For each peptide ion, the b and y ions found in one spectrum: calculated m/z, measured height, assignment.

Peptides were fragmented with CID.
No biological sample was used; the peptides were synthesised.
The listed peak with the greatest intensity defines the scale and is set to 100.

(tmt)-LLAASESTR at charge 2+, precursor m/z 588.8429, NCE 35
175.119:12% y1+
276.167:4% y2+
343.254:60% b1+
363.199:64% y3+
456.338:50% b2+
492.241:7% y4+
527.375:48% b3+
579.273:45% y5+
598.413:40% b4+
650.310:33% y6+
685.445:28% b5+
721.348:58% y7+
814.487:79% b6+
834.432:100% y8+
901.519:23% b7+
1002.567:15% b8+

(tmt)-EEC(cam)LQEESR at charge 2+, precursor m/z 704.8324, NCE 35
262.151:57% y2+
324.651:4% y5++
359.213:34% b1+
381.193:4% y6++
391.194:34% y3+
461.208:3% y7++
488.255:40% b2+
520.236:13% y4+
525.730:1% y8++
648.295:58% y5+
761.379:75% y6+
889.429:70% b5+
921.409:53% y7+
1018.471:80% b6+
1050.452:40% y8+
1147.514:100% b7+
1234.546:23% b8+

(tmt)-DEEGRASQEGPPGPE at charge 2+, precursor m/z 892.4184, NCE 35
302.135:2% y3+
345.197:31% b1+
399.187:25% y4+
474.240:25% b2+
487.741:2% b7++
496.240:90% y5+
551.770:7% b8++
553.262:43% y6+
562.770:2% y11++
603.282:45% b3+
616.291:30% b9++
644.802:17% b10++
660.304:8% b4+
682.304:3% y7+
693.328:49% b11++
741.855:31% b12++
770.365:100% b13++
810.363:6% y8+
816.405:20% b5+
818.892:31% b14++
887.442:2% b6+
968.432:3% y10+
974.474:9% b7+
1102.533:22% b8+
1124.533:5% y11+
1181.555:63% y12+
1231.575:98% b9+
1288.597:60% b10+
1310.597:28% y13+
1385.649:12% b11+
1439.640:51% y14+
1539.724:10% b13+

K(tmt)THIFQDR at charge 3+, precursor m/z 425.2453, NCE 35
175.119:13% y1+
230.160:9% b2++
290.146:43% y2+
298.690:67% b3++
339.682:6% y5++
355.232:25% b4++
408.212:54% y6++
418.204:8% y3+
428.766:5% b5++
458.735:3% y7++
459.313:36% b2+
492.795:4% b6++
550.309:19% b7++
565.273:100% y4+
596.372:16% b3+
678.357:56% y5+
709.456:2% b4+

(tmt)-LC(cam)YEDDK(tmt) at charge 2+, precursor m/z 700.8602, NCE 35
343.254:20% b1+
376.276:100% y1+
491.303:77% y2+
503.285:15% b2+
606.330:17% y3+
666.348:8% b3+
735.372:10% y4+
795.391:18% b4+
898.436:19% y5+
910.418:86% b5+
1025.445:92% b6+
1058.466:30% y6+

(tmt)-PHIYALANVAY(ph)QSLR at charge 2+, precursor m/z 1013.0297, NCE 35
288.203:2% y2+
375.235:8% y3+
464.282:29% b2+
503.294:3% y4+
515.740:10% y8++
555.319:4% b8++
577.366:53% b3+
604.853:6% b9++
640.372:25% b10++
643.319:3% y11++
740.429:36% b4+
746.323:13% y5+
761.886:9% b11++
781.392:1% y13++
811.466:39% b5+
817.360:20% y6+
825.916:7% b12++
849.922:7% y14++
869.432:5% b13++
916.429:21% y7+
924.550:42% b6+
925.974:21% b14++
995.588:100% b7+
1030.472:24% y8+
1101.509:38% y9+
1109.630:25% b8+
1208.699:17% b9+
1214.593:23% y10+
1279.736:15% b10+
1285.630:35% y11+
1448.693:50% y12+
1522.766:7% b11+
1561.777:15% y13+
1650.824:8% b12+
1698.836:11% y14+
1850.940:9% b14+

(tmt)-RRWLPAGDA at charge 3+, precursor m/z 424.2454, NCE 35
205.082:8% y2+
505.316:25% b6++
533.827:75% b7++
542.372:17% b2+
543.277:8% y6+
591.341:100% b8++

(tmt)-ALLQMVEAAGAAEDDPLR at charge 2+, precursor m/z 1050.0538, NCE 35
301.207:7% b1+
385.256:100% y3+
414.291:29% b2+
500.283:28% y4+
507.746:10% y10++
527.375:33% b3+
543.265:1% y11++
615.310:9% y5+
655.434:59% b4+
657.320:1% y13++
744.352:6% y6+
786.474:52% b5+
815.389:11% y7+
885.543:51% b6+
886.427:23% y8+
943.448:45% y9+
1014.485:85% y10+
1085.522:86% y11+
1156.660:48% b9+
1213.681:17% b10+
1214.565:47% y12+
1284.718:21% b11+
1313.633:35% y13+
1355.755:9% b12+
1444.674:33% y14+
1484.798:9% b13+
1572.732:20% y15+
1599.825:29% b14+
1685.816:17% y16+
1714.852:64% b15+
1798.900:11% y17+
1924.989:3% b17+

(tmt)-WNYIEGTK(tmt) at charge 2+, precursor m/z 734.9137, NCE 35
376.276:24% y1+
388.739:13% y5++
416.250:31% b1+
477.323:9% y2+
530.292:32% b2+
534.345:100% y3+
663.387:68% y4+
693.356:54% b3+
776.472:50% y5+
806.440:53% b4+
935.482:98% b5+
939.535:45% y6+
992.504:12% b6+
1053.578:87% y7+
1093.552:20% b7+